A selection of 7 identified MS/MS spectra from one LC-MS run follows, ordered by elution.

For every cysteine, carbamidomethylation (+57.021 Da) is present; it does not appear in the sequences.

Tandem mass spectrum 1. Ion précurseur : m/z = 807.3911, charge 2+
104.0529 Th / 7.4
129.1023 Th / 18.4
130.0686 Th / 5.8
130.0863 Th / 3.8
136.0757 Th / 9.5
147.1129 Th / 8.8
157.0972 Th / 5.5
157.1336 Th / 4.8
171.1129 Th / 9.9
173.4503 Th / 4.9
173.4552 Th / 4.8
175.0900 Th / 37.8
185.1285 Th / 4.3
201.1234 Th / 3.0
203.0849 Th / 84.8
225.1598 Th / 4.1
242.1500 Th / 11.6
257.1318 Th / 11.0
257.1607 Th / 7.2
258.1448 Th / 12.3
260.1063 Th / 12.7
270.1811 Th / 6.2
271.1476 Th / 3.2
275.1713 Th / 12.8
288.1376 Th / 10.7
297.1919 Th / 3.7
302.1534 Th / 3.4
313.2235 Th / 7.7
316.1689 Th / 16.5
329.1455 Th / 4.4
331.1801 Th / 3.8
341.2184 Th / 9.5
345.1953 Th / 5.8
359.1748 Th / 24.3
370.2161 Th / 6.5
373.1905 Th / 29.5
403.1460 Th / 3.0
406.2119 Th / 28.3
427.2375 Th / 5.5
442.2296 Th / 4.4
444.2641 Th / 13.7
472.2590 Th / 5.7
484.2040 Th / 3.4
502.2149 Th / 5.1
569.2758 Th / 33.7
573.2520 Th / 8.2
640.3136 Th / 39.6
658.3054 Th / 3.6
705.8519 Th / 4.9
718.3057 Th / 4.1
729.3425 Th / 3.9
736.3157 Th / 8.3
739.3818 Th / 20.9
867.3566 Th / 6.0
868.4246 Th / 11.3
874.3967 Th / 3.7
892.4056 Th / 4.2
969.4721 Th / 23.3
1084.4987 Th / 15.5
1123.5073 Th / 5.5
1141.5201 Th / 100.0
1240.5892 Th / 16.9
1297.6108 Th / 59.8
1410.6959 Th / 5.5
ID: MAIGVGDTEVAYMQK at M+1
Chance of being right: 0.99
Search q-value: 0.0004 | Neutral mass: 1612.768 Da (M+1 peak)
Labelled peaks:
- immonium M, 104.0529
- y1-H2O, 129.1023
- y1-NH3, 130.0863
- immonium Y, 136.0757
- y1, 147.1129
- internal-GV, 157.0972
- internal-AI-CO, 157.1336
- internal-IG, 171.1129
- a2, 175.0900
- internal-AI, 185.1285
- b2, 203.0849
- internal-AIG, 242.1500
- y2-H2O, 257.1607
- y2-NH3, 258.1448
- internal-MQ, 260.1063
- internal-IGV, 270.1811
- y2, 275.1713
- b3, 316.1689
- internal-GVGD, 329.1455
- internal-AIGV, 341.2184
- a4, 345.1953
- b4, 373.1905
- internal-GDTE, 403.1460
- y3, 406.2119
- a5, 444.2641
- b5, 472.2590
- y4, 569.2758
- y5, 640.3136
- y13++, 705.8519
- y6, 739.3818
- y7, 868.4246
- b9, 874.3967
- y8, 969.4721
- y9, 1084.4987
- y10-H2O, 1123.5073
- y10, 1141.5201
- y11, 1240.5892
- y12, 1297.6108
- y13, 1410.6959

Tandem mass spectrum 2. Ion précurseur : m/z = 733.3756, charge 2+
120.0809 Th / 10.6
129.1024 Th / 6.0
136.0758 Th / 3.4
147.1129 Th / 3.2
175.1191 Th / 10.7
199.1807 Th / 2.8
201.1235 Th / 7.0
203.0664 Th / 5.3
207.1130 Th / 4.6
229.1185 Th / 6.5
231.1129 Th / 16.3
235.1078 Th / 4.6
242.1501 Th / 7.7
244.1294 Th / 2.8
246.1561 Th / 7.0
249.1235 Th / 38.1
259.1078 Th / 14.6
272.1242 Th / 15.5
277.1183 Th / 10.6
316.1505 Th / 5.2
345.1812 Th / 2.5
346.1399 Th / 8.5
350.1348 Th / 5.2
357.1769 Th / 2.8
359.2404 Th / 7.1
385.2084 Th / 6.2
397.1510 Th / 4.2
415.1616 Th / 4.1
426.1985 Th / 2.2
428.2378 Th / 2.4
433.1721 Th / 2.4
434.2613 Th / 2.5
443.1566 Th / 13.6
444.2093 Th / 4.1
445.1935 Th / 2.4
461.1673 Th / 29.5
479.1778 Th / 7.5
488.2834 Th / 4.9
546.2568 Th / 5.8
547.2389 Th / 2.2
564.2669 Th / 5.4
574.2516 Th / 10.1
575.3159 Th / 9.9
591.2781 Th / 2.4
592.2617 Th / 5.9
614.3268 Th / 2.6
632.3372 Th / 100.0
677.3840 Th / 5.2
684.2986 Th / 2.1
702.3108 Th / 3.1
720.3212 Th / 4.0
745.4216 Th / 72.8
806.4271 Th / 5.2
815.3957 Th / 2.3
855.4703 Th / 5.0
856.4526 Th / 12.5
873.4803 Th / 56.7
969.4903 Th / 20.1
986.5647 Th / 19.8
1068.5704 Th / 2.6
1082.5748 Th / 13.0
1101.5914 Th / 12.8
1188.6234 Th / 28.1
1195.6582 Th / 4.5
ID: EFSDLQIGSEIAR at M+1
Chance of being right: 0.99
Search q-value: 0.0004 | Neutral mass: 1464.737 Da (M+1 peak)
Labelled peaks:
- immonium F, 120.0809
- y1, 175.1191
- internal-DL-CO, 201.1235
- internal-SD, 203.0664
- internal-FS-CO, 207.1130
- internal-DL, 229.1185
- internal-FS, 235.1078
- internal-LQ, 242.1501
- y2, 246.1561
- a2, 249.1235
- b2-H2O, 259.1078
- b2, 277.1183
- internal-SDL, 316.1505
- b3-H2O, 346.1399
- internal-FSD, 350.1348
- internal-DLQ, 357.1769
- y3, 359.2404
- y8-H2O++, 428.2378
- internal-SDLQ, 444.2093
- b4-H2O, 461.1673
- b4, 479.1778
- y4, 488.2834
- a5, 564.2669
- b5-H2O, 574.2516
- y5, 575.3159
- b5, 592.2617
- y6-H2O, 614.3268
- y6, 632.3372
- b6-H2O, 702.3108
- b6, 720.3212
- y7, 745.4216
- b7-H2O, 815.3957
- y8-H2O, 855.4703
- y8-NH3, 856.4526
- y8, 873.4803
- y9, 986.5647
- y10, 1101.5914
- y11, 1188.6234

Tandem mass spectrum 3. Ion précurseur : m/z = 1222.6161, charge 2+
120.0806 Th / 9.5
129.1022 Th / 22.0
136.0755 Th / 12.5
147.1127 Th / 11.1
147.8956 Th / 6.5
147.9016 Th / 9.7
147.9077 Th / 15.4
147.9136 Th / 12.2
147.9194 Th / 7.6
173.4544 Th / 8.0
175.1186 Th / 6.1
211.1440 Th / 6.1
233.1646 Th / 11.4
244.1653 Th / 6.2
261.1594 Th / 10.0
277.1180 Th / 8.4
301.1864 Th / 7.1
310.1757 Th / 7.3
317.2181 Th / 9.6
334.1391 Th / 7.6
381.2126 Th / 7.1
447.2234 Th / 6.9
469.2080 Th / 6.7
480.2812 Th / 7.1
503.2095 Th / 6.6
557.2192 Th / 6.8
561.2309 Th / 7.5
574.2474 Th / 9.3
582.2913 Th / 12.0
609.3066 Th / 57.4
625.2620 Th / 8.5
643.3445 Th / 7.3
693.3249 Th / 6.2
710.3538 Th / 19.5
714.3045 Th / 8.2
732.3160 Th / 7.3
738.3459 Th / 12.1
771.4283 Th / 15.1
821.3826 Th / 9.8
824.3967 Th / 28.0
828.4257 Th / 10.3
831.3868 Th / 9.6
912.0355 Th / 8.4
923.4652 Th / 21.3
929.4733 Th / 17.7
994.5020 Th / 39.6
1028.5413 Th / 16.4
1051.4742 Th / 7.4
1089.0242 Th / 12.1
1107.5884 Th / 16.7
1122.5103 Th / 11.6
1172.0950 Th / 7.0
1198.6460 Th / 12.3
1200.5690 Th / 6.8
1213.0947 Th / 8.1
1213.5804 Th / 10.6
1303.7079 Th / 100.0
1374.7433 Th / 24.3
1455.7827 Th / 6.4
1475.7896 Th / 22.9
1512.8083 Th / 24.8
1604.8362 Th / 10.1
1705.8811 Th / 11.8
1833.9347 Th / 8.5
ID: IFEGYGATETAPVIAVNTPMAYK at M+1
Chance of being right: 0.99
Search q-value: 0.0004 | Neutral mass: 2443.218 Da (M+1 peak)
Labelled peaks:
- immonium F, 120.0806
- y1-H2O, 129.1022
- immonium Y, 136.0755
- y1, 147.1127
- a2, 233.1646
- b2, 261.1594
- internal-FE, 277.1180
- y2, 310.1757
- internal-FEG, 334.1391
- y3, 381.2126
- b4, 447.2234
- y5, 609.3066
- y6-NH3, 693.3249
- y6, 710.3538
- b7, 738.3459
- b8-H2O, 821.3826
- y7, 824.3967
- y8, 923.4652
- y9, 994.5020
- b10-H2O, 1051.4742
- y10, 1107.5884
- b11-H2O, 1122.5103
- y12, 1303.7079
- y13, 1374.7433
- y14, 1475.7896
- y15, 1604.8362
- y16, 1705.8811
- y18, 1833.9347

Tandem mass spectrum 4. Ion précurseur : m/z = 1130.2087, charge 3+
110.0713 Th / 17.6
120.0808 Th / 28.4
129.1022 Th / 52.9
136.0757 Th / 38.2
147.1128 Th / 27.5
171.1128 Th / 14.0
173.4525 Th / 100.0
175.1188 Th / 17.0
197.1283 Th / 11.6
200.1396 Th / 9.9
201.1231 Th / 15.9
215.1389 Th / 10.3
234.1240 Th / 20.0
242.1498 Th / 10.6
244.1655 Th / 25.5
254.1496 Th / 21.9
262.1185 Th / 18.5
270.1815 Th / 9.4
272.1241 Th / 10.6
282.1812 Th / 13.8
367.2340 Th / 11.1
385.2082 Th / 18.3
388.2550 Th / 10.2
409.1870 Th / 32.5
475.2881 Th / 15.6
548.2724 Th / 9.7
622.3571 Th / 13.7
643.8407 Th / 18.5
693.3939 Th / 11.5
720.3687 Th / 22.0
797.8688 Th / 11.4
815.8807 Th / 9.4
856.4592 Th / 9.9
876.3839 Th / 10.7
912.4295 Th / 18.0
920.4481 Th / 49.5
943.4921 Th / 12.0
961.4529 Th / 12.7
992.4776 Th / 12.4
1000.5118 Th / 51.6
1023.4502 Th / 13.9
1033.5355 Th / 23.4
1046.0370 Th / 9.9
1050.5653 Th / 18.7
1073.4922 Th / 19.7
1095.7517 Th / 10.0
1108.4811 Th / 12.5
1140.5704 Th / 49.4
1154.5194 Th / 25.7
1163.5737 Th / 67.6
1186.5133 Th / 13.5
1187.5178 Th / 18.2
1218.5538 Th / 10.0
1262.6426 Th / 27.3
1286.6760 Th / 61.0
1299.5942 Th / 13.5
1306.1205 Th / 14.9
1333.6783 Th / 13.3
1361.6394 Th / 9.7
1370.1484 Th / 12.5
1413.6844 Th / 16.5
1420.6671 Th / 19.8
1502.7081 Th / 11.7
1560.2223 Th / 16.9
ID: IGVDYTQTDDPARGDLSYSAVYGSYAFSGALK at M+1
Chance of being right: 0.99
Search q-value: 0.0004 | Neutral mass: 3387.604 Da (M+1 peak)
Labelled peaks:
- immonium F, 120.0808
- y1-H2O, 129.1022
- immonium Y, 136.0757
- y1, 147.1128
- b2, 171.1128
- internal-GAL, 242.1498
- b3, 270.1815
- internal-GVD, 272.1241
- b4, 385.2082
- y4, 388.2550
- y5, 475.2881
- b5, 548.2724
- y6, 622.3571
- y7, 693.3939
- y8, 856.4592
- y9, 943.4921
- y10, 1000.5118
- b10, 1108.4811
- y22++, 1140.5704
- y11, 1163.5737
- b11-H2O, 1187.5178
- y12, 1262.6426
- y25++, 1306.1205
- y13, 1333.6783
- y26-NH3++, 1361.6394
- y26++, 1370.1484
- y27++, 1420.6671

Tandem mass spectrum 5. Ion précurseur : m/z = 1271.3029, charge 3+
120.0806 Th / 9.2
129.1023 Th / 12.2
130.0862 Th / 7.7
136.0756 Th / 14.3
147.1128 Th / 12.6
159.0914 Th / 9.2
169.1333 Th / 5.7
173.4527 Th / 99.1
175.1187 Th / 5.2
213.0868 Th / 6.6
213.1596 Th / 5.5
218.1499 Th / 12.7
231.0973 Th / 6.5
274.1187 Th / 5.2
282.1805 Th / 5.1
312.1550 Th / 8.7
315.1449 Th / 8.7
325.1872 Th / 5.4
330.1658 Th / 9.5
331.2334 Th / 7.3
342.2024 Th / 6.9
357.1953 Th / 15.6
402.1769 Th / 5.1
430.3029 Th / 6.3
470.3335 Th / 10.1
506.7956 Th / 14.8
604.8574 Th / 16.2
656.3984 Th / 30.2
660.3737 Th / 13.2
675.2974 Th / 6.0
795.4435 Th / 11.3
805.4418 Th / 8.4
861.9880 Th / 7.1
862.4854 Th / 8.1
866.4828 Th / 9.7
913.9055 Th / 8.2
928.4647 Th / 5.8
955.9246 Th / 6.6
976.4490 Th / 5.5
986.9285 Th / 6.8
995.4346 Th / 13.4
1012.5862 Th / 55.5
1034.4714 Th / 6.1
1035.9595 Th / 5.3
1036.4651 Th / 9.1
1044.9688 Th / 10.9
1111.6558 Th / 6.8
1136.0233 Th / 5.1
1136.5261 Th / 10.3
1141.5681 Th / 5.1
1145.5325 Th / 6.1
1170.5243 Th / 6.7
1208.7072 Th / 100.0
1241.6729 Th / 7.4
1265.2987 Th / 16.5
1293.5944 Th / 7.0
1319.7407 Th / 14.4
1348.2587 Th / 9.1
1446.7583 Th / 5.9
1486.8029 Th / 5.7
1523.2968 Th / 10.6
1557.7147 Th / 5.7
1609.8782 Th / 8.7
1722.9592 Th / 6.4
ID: ETVFCEPIGHIQENGDYVLSWQPVPMKPEVLAK at M+1
Chance of being right: 0.99
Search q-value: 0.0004 | Neutral mass: 3810.887 Da (M+1 peak)
Labelled peaks:
- immonium F, 120.0806
- y1-H2O, 129.1023
- y1-NH3, 130.0862
- immonium Y, 136.0756
- y1, 147.1128
- immonium W, 159.0914
- b2-H2O, 213.0868
- internal-VL, 213.1596
- y2, 218.1499
- b2, 231.0973
- internal-SW, 274.1187
- b3-H2O, 312.1550
- internal-WQ, 315.1449
- internal-QPV, 325.1872
- b3, 330.1658
- y3, 331.2334
- internal-EVL, 342.2024
- internal-PMK, 357.1953
- internal-SWQ, 402.1769
- y4, 430.3029
- y9++, 506.7956
- y11++, 604.8574
- y6, 656.3984
- y12-NH3++, 660.3737
- y14++, 805.4418
- y15++, 861.9880
- y15++ iso1, 862.4854
- b16++, 913.9055
- b8, 976.4490
- b17-NH3++, 986.9285
- b17++, 995.4346
- y9, 1012.5862
- b18-H2O++, 1035.9595
- b18-NH3++, 1036.4651
- b18++, 1044.9688
- y10, 1111.6558
- b20-H2O++, 1136.0233
- b20-H2O++ iso1, 1136.5261
- b10, 1170.5243
- y11, 1208.7072
- parent-NH3+++, 1265.2987
- b22-NH3++, 1293.5944
- y12-NH3, 1319.7407
- y27++, 1523.2968
- y14, 1609.8782
- y15, 1722.9592

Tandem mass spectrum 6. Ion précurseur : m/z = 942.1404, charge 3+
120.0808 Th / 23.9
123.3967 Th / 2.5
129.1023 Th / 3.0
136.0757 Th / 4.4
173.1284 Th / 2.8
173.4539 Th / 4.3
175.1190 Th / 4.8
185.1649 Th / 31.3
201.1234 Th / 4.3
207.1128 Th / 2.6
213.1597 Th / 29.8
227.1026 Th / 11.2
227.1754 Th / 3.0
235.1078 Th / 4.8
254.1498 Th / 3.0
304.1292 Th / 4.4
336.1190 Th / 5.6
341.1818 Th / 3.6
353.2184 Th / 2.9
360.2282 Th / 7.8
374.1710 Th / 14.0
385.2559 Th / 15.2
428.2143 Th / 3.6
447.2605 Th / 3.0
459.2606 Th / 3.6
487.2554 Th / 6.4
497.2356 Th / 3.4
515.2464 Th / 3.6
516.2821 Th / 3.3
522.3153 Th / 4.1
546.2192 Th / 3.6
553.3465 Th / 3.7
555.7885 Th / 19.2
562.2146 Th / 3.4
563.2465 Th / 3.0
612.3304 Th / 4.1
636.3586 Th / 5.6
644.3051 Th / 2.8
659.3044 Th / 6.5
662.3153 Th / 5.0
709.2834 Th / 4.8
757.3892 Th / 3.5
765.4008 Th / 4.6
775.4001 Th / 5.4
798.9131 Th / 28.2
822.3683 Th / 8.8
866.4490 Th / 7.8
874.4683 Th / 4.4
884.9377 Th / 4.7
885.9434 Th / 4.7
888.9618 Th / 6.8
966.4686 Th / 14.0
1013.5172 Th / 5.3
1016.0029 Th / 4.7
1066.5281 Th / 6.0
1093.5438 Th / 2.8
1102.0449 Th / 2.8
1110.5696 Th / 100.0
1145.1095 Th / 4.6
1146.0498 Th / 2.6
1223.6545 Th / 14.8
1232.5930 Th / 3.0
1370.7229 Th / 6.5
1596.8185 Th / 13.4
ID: LVFSSSATVYGDPEFLPFTENHPLR at M+1
Chance of being right: 0.99
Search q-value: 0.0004 | Neutral mass: 2823.399 Da (M+1 peak)
Labelled peaks:
- immonium F, 120.0808
- immonium Y, 136.0757
- internal-TV-CO, 173.1284
- y1, 175.1190
- a2, 185.1649
- internal-TV, 201.1234
- internal-FS-CO, 207.1128
- b2, 213.1597
- internal-PE, 227.1026
- internal-FS, 235.1078
- internal-YGD, 336.1190
- b3, 360.2282
- internal-PEF, 374.1710
- y3, 385.2559
- b4, 447.2605
- internal-LPFT, 459.2606
- internal-PEFL, 487.2554
- b5-H2O, 516.2821
- y4, 522.3153
- y9++, 555.7885
- y10++, 612.3304
- y5, 636.3586
- y6, 765.4008
- b8-H2O, 775.4001
- y13++, 798.9131
- y7, 866.4490
- b9-H2O, 874.4683
- y15++, 884.9377
- y16++, 966.4686
- y8, 1013.5172
- y17++, 1016.0029
- y18++, 1066.5281
- y9-NH3, 1093.5438
- y19++, 1102.0449
- y9, 1110.5696
- y10, 1223.6545
- y22++, 1232.5930
- y11, 1370.7229
- y13, 1596.8185

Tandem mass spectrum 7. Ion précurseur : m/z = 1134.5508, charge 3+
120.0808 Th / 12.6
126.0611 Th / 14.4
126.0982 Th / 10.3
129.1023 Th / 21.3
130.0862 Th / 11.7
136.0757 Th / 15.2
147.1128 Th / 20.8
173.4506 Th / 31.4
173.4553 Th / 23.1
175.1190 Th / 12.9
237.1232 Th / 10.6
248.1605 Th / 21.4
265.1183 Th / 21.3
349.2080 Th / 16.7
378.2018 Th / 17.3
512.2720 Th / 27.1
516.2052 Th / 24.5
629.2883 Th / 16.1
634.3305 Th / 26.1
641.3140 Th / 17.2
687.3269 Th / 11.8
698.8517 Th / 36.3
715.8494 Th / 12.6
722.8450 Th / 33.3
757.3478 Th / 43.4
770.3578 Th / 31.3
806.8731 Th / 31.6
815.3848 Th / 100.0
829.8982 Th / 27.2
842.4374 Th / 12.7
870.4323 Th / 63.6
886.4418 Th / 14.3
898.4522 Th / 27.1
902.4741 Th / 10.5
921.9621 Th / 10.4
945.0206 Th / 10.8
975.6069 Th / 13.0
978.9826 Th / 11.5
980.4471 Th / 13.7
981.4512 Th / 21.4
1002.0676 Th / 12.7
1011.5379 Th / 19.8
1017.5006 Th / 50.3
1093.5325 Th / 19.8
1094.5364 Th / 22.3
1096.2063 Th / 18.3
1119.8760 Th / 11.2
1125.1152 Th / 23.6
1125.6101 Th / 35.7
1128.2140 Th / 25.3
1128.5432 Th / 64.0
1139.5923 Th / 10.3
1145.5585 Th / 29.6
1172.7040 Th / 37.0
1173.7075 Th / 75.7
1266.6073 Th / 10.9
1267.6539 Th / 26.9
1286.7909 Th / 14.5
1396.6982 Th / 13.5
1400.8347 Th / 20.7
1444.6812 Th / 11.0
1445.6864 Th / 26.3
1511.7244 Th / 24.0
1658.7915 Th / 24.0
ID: DREDLQLFQNNANALFDEGAQLKEEYTTK at M+1
Chance of being right: 0.99
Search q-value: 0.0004 | Neutral mass: 3400.631 Da (M+1 peak)
Labelled peaks:
- immonium F, 120.0808
- y1-H2O, 129.1023
- y1-NH3, 130.0862
- immonium Y, 136.0757
- y1, 147.1128
- internal-YT-CO, 237.1232
- y2, 248.1605
- internal-YT, 265.1183
- y3, 349.2080
- y4, 512.2720
- b4, 516.2052
- b5, 629.2883
- y11++, 634.3305
- y5, 641.3140
- b11++, 687.3269
- y12++, 698.8517
- b12++, 722.8450
- b6, 757.3478
- y6, 770.3578
- b14-NH3++, 806.8731
- b14++, 815.3848
- y14++, 829.8982
- a7, 842.4374
- b7, 870.4323
- y15++, 886.4418
- y7, 898.4522
- y16++, 921.9621
- y17++, 978.9826
- y8, 1011.5379
- b8, 1017.5006
- parent-H2O+++, 1128.2140
- y20++, 1128.5432
- y9, 1139.5923
- b9, 1145.5585
- y11, 1267.6539
- y12, 1396.6982
- b12, 1444.6812
- b12 iso1, 1445.6864
- y13, 1511.7244
- y14, 1658.7915

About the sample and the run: Organisms in this study: Sulfurospirillum multivorans and Sulfurospirillum cavolei NBRC 109482. Proteomics of Sulfurospirillum multivorans and Sulfurospirillum cavolei to study fermentative hydrogen production. Cells were grown on pyruvate alone (fermentation) or pyruvate with fumarate as electron acceptor (respiration), and their proteomes were compared to identify the hydrogenase and enzymes involved in fermentation. Conditions of this sample: material: cells; extract: crude extract, short SDS gel cleanup. Proteolysis was carried out with trypsin. Precursors were fragmented using HCD; instrument: Orbitrap Fusion.